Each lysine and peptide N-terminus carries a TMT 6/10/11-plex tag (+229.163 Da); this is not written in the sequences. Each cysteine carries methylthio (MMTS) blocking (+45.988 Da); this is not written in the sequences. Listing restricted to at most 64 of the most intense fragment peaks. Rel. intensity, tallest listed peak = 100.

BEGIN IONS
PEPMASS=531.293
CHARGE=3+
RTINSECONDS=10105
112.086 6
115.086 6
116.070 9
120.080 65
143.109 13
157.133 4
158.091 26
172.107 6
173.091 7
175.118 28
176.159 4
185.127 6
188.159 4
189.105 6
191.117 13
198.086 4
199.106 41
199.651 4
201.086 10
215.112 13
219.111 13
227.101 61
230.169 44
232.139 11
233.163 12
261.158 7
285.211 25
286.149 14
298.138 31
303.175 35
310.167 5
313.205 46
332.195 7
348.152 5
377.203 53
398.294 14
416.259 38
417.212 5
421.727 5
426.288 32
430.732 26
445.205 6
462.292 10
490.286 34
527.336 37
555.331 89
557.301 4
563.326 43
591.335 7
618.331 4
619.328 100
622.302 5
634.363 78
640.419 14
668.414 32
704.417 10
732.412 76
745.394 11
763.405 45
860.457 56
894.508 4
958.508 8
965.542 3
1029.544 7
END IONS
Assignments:
mz,ion
112.086,immonium R-17
120.080,immonium F
157.133,internal LA-28
158.091,y1-17
173.091,internal EA-28
175.118,y1
185.127,internal LA
191.117,internal AF-28
199.106,internal PE-28
201.086,internal EA
215.112,y2-17
219.111,internal AF
227.101,internal PE
230.169,cleaved tag
232.139,y2
233.163,internal FL-28
261.158,internal FL
286.149,y3-17
298.138,internal PEA
303.175,y3
332.195,internal AFL
348.152,internal EAF
377.203,b1
416.259,y4
421.727,y8-18^2+
426.288,b2-64
430.732,y8^2+
445.205,internal PEAF
462.292,a2
490.286,b2
555.331,b3-64
563.326,y5
591.335,a3
619.328,b3
634.363,y6
668.414,b4-64
704.417,a4
732.412,b4
745.394,y7-18
763.405,y7
860.457,y8
894.508,b6-64
958.508,b6
965.542,b7-64
1029.544,b7
Sequences that fit:
- M(+15.99)LELPEAFLAGR | 99%
Modifications: oxidation on M1
Elemental formula: C69[13C]4H119N16[15N]O20S
Explained intensity: 85%
Cleavages seen: 11 of 11
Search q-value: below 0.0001
Observed mass: 1590.857 Da
Order not fixed by the main ion series: none

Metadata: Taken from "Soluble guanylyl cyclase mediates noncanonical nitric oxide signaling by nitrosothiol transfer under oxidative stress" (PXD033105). Organisms in this study: Mus musculus and Rattus norvegicus. Digestion: trypsin. Tandem mass spectra were obtained on Q Exactive HF.